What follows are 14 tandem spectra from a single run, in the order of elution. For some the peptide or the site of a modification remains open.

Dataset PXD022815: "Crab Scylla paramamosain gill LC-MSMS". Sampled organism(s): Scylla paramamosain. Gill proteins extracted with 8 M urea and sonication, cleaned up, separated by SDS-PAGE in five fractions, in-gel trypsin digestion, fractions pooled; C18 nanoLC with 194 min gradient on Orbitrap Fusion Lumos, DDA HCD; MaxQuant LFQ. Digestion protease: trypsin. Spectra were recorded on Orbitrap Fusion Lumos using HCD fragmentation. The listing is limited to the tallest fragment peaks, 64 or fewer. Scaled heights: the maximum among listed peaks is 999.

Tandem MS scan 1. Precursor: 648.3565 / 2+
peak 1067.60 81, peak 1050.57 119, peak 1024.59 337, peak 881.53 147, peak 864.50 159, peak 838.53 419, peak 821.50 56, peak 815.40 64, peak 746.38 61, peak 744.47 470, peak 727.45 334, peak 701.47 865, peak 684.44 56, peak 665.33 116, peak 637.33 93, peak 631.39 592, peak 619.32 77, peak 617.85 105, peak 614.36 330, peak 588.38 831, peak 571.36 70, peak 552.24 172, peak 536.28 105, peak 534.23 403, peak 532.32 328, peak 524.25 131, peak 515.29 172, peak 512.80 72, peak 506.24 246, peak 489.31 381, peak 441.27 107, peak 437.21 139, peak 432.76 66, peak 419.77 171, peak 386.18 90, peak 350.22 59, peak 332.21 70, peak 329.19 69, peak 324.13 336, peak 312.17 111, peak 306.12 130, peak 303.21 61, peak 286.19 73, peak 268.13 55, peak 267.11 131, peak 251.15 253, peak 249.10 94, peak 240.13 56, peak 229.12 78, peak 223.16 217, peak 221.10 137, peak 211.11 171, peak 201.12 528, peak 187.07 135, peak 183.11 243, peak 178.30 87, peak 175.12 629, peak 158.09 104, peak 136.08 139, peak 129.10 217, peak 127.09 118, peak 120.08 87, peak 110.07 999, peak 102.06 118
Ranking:
#1 EVGEHLVSVK(+43.01)R [weak, 55%]
What each peak is: 102.06 [a1] | 110.07 [imm(H)] | 158.09 [y1-NH3] | 175.12 [y1] | 187.07 [internal GE] | 201.12 [a2] | 211.11 [b2-H2O] | 223.16 [internal HL-CO] | 229.12 [b2] | 249.10 [internal EH-H2O] | 251.15 [internal HL] | 267.11 [internal EH] | 268.13 [b3-H2O] | 306.12 [internal GEH-H2O] | 324.13 [internal GEH] | 329.19 [y2-NH3] | 350.22 [internal HLV] | 432.76 [y7-NH3(2+)] | 437.21 [internal GEHL] | 441.27 [y7(2+)] | 515.29 [y4-NH3] | 524.25 [a5] | 532.32 [y4] | 534.23 [b5-H2O] | 552.24 [b5] | 614.36 [y5-NH3] | 631.39 [y5] | 637.33 [a6] | 665.33 [b6] | 727.45 [y6-NH3] | 744.47 [y6] | 746.38 [b7-H2O] | 864.50 [y7-NH3] | 881.53 [y7] | 1050.57 [y9-NH3] | 1067.60 [y9]

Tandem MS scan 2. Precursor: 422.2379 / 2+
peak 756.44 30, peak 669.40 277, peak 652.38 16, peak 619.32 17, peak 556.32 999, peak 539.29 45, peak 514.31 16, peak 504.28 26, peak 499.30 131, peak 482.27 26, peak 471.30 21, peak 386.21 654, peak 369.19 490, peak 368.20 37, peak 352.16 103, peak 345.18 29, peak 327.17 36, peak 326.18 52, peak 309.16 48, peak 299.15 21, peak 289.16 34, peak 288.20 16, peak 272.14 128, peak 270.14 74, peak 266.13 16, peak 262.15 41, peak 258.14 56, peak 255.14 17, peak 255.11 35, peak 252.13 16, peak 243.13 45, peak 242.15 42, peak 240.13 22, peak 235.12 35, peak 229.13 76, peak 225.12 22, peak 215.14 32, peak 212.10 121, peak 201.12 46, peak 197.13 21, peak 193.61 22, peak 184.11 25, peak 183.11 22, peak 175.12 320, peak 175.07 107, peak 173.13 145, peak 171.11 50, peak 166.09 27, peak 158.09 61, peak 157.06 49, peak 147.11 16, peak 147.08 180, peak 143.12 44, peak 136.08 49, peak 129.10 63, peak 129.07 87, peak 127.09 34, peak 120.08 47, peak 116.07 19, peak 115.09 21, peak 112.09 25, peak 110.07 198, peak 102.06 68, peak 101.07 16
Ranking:
#1 SSLGLPNR [very strong, 99%]
Elemental formula: C35H62N12O12 | Precursor error: +0.3 ppm | Share of listed intensity explained: 76% | Termini: one end was not made by the enzyme
What each peak is: 112.09 [imm(R-NH3)] | 143.12 [internal LG-CO] | 147.08 [a2] | 157.06 [b2-H2O] | 158.09 [y1-NH3] | 171.11 [internal LG] | 173.13 [internal SL-CO] | 175.07 [b2] | 175.12 [y1] | 183.11 [internal SL-H2O] | 184.11 [internal PN-CO] | 201.12 [internal SL] | 212.10 [internal PN] | 240.13 [internal SLG-H2O] | 258.14 [internal SLG] | 270.14 [b3-H2O] | 272.14 [y2-NH3] | 289.16 [y2] | 327.17 [b4-H2O] | 345.18 [b4] | 368.20 [y3-H2O] | 369.19 [y3-NH3] | 386.21 [y3] | 482.27 [y4-NH3] | 499.30 [y4] | 539.29 [y5-NH3] | 556.32 [y5] | 652.38 [y6-NH3] | 669.40 [y6] | 756.44 [y7]

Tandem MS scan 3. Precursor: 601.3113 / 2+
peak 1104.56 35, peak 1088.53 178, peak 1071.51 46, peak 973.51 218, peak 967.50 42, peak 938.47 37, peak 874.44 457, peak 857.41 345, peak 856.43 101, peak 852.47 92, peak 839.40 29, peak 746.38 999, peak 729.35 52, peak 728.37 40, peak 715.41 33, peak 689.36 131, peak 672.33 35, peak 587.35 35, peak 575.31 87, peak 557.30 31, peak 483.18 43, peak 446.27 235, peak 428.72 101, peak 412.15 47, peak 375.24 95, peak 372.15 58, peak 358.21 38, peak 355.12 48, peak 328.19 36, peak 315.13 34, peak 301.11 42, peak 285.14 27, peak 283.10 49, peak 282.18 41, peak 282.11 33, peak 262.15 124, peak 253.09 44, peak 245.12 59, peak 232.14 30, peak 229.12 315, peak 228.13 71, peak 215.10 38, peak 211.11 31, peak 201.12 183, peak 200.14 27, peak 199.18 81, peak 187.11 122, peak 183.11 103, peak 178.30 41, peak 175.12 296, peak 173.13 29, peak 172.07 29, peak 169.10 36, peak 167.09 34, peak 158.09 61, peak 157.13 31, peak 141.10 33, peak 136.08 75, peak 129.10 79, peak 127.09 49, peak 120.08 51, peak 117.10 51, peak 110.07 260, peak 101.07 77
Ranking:
#1 LDVQGNEALSR [very strong, 99%]
Elemental formula: C49H84N16O19 | Precursor error: -1.5 ppm | Share of listed intensity explained: 76% | Protein's organism: Scylla paramamosain | Termini: one end was not made by the enzyme
What each peak is: 101.07 [imm(Q)] | 158.09 [y1-NH3] | 172.07 [internal GN] | 175.12 [y1] | 187.11 [internal DV-CO] | 200.14 [internal VQ-CO] | 201.12 [a2] | 211.11 [b2-H2O] | 215.10 [internal DV] | 228.13 [internal VQ] | 229.12 [b2] | 245.12 [y2-NH3] | 262.15 [y2] | 283.10 [internal GNE-H2O] | 301.11 [internal GNE] | 315.13 [internal NEA] | 328.19 [b3] | 358.21 [y3-NH3] | 372.15 [internal GNEA] | 375.24 [y3] | 428.72 [y8-H2O(2+)] | 446.27 [y4] | 557.30 [y5-H2O] | 575.31 [y5] | 672.33 [y6-NH3] | 689.36 [y6] | 728.37 [y7-H2O] | 729.35 [y7-NH3] | 746.38 [y7] | 856.43 [y8-H2O] | 857.41 [y8-NH3] | 874.44 [y8] | 973.51 [y9] | 1071.51 [y10-NH3] | 1088.53 [y10]

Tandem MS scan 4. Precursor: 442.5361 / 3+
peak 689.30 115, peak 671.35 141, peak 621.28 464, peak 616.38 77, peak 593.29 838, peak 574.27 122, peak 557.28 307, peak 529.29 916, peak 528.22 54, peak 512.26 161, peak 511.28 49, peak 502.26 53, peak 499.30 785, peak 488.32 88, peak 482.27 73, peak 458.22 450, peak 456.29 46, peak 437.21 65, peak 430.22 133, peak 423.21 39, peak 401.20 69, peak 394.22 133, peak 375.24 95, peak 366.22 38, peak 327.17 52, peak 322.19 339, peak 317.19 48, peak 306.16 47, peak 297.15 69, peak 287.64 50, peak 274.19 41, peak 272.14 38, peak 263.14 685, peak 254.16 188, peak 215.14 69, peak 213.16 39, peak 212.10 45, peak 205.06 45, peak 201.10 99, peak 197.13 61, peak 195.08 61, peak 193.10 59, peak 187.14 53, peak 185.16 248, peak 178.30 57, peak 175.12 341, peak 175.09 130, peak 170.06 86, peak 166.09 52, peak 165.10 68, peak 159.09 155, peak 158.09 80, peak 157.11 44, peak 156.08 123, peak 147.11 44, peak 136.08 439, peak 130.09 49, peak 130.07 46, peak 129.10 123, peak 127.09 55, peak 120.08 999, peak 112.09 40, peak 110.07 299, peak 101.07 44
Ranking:
#1 FQM(+15.99)TLN(+0.98)HDFR [weak, 60%]
What each peak is: 101.07 [imm(Q)] | 110.07 [imm(H)] | 112.09 [imm(R-NH3)] | 120.08 [imm(F)] | 157.11 [y1-H2O] | 158.09 [y1-NH3] | 175.12 [y1] | 287.64 [y4(2+)] | 322.19 [y2] | 437.21 [y3] | 574.27 [y4] | 689.30 [y5]

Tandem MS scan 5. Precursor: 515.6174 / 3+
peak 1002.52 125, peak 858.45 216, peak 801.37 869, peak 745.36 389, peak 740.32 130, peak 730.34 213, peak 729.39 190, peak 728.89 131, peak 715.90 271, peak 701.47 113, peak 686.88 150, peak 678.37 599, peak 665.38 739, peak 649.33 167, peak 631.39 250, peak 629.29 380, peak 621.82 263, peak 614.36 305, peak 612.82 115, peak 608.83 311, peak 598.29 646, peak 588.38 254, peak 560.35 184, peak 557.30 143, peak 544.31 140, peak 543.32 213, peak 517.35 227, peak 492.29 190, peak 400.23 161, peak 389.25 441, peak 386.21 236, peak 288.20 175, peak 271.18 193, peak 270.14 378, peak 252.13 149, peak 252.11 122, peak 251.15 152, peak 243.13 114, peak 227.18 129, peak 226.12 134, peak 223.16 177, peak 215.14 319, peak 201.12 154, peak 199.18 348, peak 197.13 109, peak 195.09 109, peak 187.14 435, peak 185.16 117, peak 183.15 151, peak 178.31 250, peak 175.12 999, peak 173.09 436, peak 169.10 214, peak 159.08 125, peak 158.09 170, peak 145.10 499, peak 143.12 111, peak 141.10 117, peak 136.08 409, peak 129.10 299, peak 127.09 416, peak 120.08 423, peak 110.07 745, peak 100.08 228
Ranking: unassigned

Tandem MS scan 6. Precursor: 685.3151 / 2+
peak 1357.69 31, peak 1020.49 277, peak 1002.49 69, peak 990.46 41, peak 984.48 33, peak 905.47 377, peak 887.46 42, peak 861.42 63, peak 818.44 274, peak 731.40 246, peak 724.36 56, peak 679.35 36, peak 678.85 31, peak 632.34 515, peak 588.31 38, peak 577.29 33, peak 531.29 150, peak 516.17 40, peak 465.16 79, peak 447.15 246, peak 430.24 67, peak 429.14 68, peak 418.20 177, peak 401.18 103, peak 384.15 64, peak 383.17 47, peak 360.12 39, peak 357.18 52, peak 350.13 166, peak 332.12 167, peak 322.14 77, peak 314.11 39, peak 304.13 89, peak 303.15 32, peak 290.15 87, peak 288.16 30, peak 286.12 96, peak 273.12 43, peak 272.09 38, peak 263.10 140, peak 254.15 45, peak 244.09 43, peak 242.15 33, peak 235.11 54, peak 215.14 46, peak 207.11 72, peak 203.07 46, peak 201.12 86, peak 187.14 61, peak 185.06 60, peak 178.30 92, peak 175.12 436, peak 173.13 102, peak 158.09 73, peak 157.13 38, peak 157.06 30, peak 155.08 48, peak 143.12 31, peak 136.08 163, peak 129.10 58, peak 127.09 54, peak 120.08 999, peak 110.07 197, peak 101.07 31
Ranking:
#1 (+27.99)-SSFDSSVTIQDR [strong, 90%]
Elemental formula: C56H88N16O24 | Precursor error: -0.1 ppm | Share of listed intensity explained: 76%
What each peak is: 101.07 [imm(Q)] | 120.08 [imm(F)] | 158.09 [y1-NH3] | 173.13 [internal VT-CO] | 175.12 [y1] | 185.06 [b2-H2O] | 187.14 [internal TI-CO] | 201.12 [internal VT] | 203.07 [b2] | 207.11 [internal SF-CO] | 215.14 [internal TI] | 235.11 [internal SF] | 242.15 [internal IQ] | 244.09 [internal QD] | 263.10 [internal FD] | 273.12 [y2-NH3] | 288.16 [internal SVT] | 290.15 [y2] | 322.14 [a3] | 332.12 [b3-H2O] | 350.13 [b3] | 357.18 [internal IQD] | 401.18 [y3-NH3] | 418.20 [y3] | 447.15 [b4-H2O] | 465.16 [b4] | 531.29 [y4] | 632.34 [y5] | 731.40 [y6] | 818.44 [y7] | 887.46 [y8-H2O] | 905.47 [y8] | 1002.49 [y9-H2O] | 1020.49 [y9]

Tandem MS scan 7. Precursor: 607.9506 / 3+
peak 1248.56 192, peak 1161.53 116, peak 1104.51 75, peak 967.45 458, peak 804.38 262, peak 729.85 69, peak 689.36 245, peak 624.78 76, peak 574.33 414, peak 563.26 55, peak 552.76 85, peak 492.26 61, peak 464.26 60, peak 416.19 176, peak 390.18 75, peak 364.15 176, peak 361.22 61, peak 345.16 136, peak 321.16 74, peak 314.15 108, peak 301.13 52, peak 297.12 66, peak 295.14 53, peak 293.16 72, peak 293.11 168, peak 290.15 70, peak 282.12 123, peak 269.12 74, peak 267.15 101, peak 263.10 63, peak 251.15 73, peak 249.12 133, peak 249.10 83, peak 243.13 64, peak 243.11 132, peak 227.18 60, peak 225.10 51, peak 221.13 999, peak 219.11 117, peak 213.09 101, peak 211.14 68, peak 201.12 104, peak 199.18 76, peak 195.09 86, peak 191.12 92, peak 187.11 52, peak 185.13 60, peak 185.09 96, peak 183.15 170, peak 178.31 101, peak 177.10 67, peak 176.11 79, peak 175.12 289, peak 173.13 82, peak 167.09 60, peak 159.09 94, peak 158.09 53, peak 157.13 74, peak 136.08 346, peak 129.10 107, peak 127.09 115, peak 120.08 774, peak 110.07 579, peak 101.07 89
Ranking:
#1 TFDPLSGHYDDGGVSVR [very strong, 99%]
Elemental formula: C79H116N22O28 | Precursor error: -1.6 ppm | Share of listed intensity explained: 70% | Protein's organism: Scylla paramamosain | Termini: one end was not made by the enzyme
What each peak is: 110.07 [imm(H)] | 120.08 [imm(F)] | 136.08 [imm(Y)] | 158.09 [y1-NH3] | 167.09 [internal GH-CO] | 173.13 [internal LS-CO] | 175.12 [y1] | 183.15 [internal PL-CO] | 185.09 [internal DP-CO] | 187.11 [internal VS] | 195.09 [internal GH] | 201.12 [internal LS] | 211.14 [internal PL] | 213.09 [internal DP] | 221.13 [a2] | 249.12 [b2] | 263.10 [internal FD] | 282.12 [internal SGH] | 301.13 [internal HY] | 361.22 [y3] | 364.15 [b3] | 492.26 [internal PLSGH] | 552.76 [y10(2+)] | 574.33 [y6] | 624.78 [y12(2+)] | 689.36 [y7] | 729.85 [y14(2+)] | 804.38 [y8] | 967.45 [y9] | 1104.51 [y10] | 1161.53 [y11] | 1248.56 [y12]

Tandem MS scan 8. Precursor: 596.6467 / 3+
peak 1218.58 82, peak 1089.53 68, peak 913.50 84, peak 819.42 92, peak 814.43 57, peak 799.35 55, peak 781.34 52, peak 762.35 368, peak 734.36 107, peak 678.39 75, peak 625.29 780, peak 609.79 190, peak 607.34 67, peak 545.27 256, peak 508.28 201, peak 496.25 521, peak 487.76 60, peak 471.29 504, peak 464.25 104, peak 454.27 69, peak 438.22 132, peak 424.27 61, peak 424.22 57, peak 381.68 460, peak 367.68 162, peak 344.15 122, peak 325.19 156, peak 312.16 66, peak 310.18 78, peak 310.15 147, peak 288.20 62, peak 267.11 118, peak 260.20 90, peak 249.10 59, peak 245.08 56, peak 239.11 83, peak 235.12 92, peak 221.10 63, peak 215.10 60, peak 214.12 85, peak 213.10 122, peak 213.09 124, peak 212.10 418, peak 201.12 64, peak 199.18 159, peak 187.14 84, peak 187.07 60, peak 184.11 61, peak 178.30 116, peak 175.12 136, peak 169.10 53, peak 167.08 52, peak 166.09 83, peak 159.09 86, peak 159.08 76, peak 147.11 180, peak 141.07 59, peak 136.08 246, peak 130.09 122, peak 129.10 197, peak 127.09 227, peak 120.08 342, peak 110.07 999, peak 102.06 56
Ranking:
#1 (+27.99)-RVPDEHIVDEVPNIK [strong, 85%]
Elemental formula: C78H126N22O26 | Precursor error: -1.7 ppm | Share of listed intensity explained: 66%
What each peak is: 102.06 [imm(E)] | 110.07 [imm(H)] | 129.10 [y1-H2O] | 130.09 [y1-NH3] | 147.11 [y1] | 184.11 [internal PN-CO] | 212.10 [internal PN] | 213.09 [internal PD] | 215.10 [internal VD] | 239.11 [internal EH-CO] | 245.08 [internal DE] | 249.10 [internal EH-H2O] | 260.20 [y2] | 267.11 [internal EH] | 312.16 [internal VPD] | 325.19 [internal PNI] | 344.15 [internal VDE] | 381.68 [b6(2+)] | 438.22 [b7(2+)] | 454.27 [y4-NH3] | 471.29 [y4] | 487.76 [b8(2+)] | 496.25 [b4] | 545.27 [b9(2+)] | 609.79 [b10(2+)] | 625.29 [b5] | 734.36 [a6] | 762.35 [b6] | 814.43 [y7] | 913.50 [y8] | 1089.53 [b9] | 1218.58 [b10]

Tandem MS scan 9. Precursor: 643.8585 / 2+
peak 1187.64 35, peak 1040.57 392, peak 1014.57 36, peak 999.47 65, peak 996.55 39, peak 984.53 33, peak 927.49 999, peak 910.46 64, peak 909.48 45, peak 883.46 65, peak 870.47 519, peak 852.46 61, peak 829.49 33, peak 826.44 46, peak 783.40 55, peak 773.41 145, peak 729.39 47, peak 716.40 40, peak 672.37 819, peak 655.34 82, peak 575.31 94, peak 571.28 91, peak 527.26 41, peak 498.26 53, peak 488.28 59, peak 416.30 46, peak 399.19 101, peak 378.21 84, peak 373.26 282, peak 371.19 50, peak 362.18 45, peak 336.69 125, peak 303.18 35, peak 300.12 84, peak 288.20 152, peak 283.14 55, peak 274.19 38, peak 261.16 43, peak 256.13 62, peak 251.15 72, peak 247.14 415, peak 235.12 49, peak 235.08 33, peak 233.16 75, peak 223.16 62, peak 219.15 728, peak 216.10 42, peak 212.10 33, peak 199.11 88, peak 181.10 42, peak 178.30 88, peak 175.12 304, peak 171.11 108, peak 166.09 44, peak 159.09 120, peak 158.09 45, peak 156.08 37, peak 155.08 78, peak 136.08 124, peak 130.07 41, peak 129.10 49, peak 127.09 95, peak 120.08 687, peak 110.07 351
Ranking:
#1 VFLGPTPSDVVR [very strong, 99%]
Elemental formula: C59H95N15O17 | Precursor error: -0.5 ppm | Share of listed intensity explained: 76% | Protein's organism: Scylla paramamosain | Termini: one end was not made by the enzyme
What each peak is: 120.08 [imm(F)] | 127.09 [internal GP-CO] | 155.08 [internal GP] | 158.09 [y1-NH3] | 171.11 [internal LG] | 175.12 [y1] | 181.10 [internal PT-H2O] | 199.11 [internal PT] | 219.15 [a2] | 233.16 [internal FL-CO] | 247.14 [b2] | 256.13 [internal GPT] | 261.16 [internal FL] | 274.19 [y2] | 300.12 [internal PSD] | 336.69 [y6(2+)] | 373.26 [y3] | 378.21 [y7-H2O(2+)] | 399.19 [internal PSDV] | 488.28 [y4] | 498.26 [internal PSDVV] | 575.31 [y5] | 655.34 [y6-NH3] | 672.37 [y6] | 773.41 [y7] | 852.46 [y8-H2O] | 870.47 [y8] | 909.48 [y9-H2O] | 910.46 [y9-NH3] | 927.49 [y9] | 1040.57 [y10] | 1187.64 [y11]

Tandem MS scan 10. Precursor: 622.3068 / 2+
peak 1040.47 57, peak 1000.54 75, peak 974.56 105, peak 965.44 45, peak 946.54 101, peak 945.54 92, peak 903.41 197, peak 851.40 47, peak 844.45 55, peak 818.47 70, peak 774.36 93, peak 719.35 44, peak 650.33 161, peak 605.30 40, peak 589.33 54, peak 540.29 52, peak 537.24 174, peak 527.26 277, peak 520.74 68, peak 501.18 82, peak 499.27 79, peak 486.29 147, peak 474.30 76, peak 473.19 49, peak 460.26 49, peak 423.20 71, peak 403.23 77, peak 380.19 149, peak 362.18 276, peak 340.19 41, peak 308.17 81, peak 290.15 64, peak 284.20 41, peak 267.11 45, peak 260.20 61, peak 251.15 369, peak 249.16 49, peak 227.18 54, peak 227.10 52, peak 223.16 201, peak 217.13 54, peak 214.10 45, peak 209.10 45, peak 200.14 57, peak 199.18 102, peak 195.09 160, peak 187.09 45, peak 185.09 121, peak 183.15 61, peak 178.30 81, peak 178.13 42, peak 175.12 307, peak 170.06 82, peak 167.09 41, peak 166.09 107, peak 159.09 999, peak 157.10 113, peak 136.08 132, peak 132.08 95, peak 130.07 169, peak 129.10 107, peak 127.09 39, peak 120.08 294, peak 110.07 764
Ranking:
#1 GHLDNISNNLF [strong, 95%]
Elemental formula: C54H82N16O18 | Precursor error: -0.2 ppm | Share of listed intensity explained: 25% | Protein's organism: Scylla paramamosain | Termini: one end was not made by the enzyme
What each peak is: 110.07 [imm(H)] | 120.08 [imm(F)] | 166.09 [y1] | 167.09 [a2] | 195.09 [b2] | 308.17 [b3] | 423.20 [b4] | 537.24 [b5] | 650.33 [b6] | 719.35 [b7-H2O] | 851.40 [b8] | 965.44 [b9]

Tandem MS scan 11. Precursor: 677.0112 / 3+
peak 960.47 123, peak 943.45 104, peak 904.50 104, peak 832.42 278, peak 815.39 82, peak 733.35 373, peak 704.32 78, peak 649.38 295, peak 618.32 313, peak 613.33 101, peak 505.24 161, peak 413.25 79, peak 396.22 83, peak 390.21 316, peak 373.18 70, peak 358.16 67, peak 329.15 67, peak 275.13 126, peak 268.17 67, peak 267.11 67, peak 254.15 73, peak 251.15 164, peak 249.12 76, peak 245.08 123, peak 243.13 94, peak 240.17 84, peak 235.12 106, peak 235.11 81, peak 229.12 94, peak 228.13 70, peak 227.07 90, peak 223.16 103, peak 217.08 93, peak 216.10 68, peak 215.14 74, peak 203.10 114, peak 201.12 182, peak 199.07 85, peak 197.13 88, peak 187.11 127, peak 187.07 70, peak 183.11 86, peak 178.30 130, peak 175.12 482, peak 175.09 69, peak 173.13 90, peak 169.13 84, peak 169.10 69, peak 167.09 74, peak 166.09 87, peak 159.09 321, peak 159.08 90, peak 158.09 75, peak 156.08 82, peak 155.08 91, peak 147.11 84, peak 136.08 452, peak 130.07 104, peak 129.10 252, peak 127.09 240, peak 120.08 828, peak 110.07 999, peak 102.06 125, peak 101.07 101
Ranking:
#1 K(+43.01)LQAELEDVQVDIDTNR [weak, 60%]
#2 (+43.01)-KLQAELEDVQVDIDTNR [very weak, 25%]
Protein's organism: Scylla paramamosain
What each peak is, assuming the first: 101.07 [imm(Q)] | 102.06 [imm(E)] | 158.09 [y1-NH3] | 175.12 [y1] | 268.17 [b2-NH3] | 329.15 [internal QAE] | 358.16 [internal LED] | 373.18 [y3-NH3] | 390.21 [y3] | 396.22 [b3-NH3] | 413.25 [b3] | 505.24 [y4] | 613.33 [b5] | 618.32 [y5] | 733.35 [y6] | 815.39 [y7-NH3] | 832.42 [y7] | 943.45 [y8-NH3] | 960.47 [y8]

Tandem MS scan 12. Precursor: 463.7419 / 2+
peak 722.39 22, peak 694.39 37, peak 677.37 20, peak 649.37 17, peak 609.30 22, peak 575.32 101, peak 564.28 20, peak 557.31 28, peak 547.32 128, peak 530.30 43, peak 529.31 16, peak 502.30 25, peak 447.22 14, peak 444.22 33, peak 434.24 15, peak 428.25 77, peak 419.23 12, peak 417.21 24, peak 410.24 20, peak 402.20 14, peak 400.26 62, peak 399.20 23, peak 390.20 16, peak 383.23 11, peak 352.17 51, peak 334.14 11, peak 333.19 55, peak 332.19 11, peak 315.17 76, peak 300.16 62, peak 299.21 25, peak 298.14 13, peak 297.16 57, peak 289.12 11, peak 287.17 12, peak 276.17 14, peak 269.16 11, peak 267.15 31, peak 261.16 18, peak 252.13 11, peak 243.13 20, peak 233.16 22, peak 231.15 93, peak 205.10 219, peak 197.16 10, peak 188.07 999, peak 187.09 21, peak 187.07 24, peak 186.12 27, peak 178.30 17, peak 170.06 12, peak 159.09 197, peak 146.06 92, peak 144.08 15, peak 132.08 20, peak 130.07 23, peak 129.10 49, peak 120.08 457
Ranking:
#1 KGELFFW [very strong, 98%]
Elemental formula: C48H63N9O10 | Precursor error: -0.6 ppm | Share of listed intensity explained: 47% | Termini: one end was not made by the enzyme
What each peak is: 120.08 [imm(F)] | 159.09 [imm(W)] | 186.12 [b2] | 187.09 [y1-H2O] | 205.10 [y1] | 287.17 [a3] | 297.16 [b3-H2O] | 298.14 [b3-NH3] | 300.16 [internal GEL] | 315.17 [b3] | 352.17 [y2] | 390.20 [internal ELF] | 400.26 [a4] | 410.24 [b4-H2O] | 428.25 [b4] | 447.22 [internal GELF] | 547.32 [a5] | 557.31 [b5-H2O] | 575.32 [b5] | 694.39 [a6] | 722.39 [b6]

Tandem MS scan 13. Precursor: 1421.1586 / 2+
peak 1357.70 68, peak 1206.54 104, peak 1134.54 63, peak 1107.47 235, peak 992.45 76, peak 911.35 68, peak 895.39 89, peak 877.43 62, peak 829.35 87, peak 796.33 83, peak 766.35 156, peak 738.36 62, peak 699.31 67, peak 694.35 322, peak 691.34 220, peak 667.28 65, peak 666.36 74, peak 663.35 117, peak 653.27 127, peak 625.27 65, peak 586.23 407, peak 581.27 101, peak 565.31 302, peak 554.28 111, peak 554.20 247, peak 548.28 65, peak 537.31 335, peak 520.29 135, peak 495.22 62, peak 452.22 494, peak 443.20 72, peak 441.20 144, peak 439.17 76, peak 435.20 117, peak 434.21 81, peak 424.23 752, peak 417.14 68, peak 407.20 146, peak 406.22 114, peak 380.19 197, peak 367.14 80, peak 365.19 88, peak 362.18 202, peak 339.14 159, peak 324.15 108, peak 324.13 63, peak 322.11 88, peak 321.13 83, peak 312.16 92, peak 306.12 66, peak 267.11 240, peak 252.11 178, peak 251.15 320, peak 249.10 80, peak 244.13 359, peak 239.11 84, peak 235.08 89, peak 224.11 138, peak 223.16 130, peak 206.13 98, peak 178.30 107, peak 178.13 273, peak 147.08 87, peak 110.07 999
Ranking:
#1 LSNHLEPVDELHWDDVIHEGFDPQ [strong, 85%]
Elemental formula: C127H181N33O42 | Precursor error: -0.5 ppm | Share of listed intensity explained: 58% | Protein's organism: Scylla paramamosain | Termini: one end was not made by the enzyme
What each peak is: 110.07 [imm(H)] | 147.08 [y1] | 244.13 [y2] | 306.12 [internal HEG-H2O] | 312.16 [internal PVD] | 321.13 [internal SNH-H2O] | 324.13 [internal HEG] | 339.14 [internal SNH] | 362.18 [internal HLE-H2O] | 365.19 [internal NHL] | 380.19 [internal HLE] | 417.14 [internal WDD] | 424.23 [a4] | 434.21 [b4-H2O] | 435.20 [b4-NH3] | 439.17 [internal HWD] | 441.20 [internal EPVD] | 452.22 [b4] | 495.22 [internal DELH] | 537.31 [a5] | 548.28 [b5-NH3] | 554.20 [internal HWDD] | 554.28 [internal PVDEL] | 565.31 [b5] | 666.36 [a6] | 691.34 [internal PVDELH] | 694.35 [b6] | 829.35 [y7] | 1134.54 [b10]

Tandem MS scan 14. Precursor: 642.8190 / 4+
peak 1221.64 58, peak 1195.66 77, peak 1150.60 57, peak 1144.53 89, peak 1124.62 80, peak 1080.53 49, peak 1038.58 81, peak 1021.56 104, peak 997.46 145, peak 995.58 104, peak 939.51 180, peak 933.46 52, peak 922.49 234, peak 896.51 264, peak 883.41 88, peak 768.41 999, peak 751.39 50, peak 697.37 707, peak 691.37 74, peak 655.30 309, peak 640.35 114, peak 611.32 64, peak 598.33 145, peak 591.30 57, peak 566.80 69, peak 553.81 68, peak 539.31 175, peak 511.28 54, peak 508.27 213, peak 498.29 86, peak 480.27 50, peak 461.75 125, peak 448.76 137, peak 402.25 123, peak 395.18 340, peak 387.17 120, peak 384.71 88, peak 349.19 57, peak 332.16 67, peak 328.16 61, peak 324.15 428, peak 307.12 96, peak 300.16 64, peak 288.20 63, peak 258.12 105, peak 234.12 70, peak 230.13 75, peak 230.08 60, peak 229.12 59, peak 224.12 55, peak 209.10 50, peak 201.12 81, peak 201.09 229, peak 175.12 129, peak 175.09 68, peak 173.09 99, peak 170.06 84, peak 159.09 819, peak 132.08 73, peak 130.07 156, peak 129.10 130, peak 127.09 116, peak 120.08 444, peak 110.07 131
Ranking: no confident match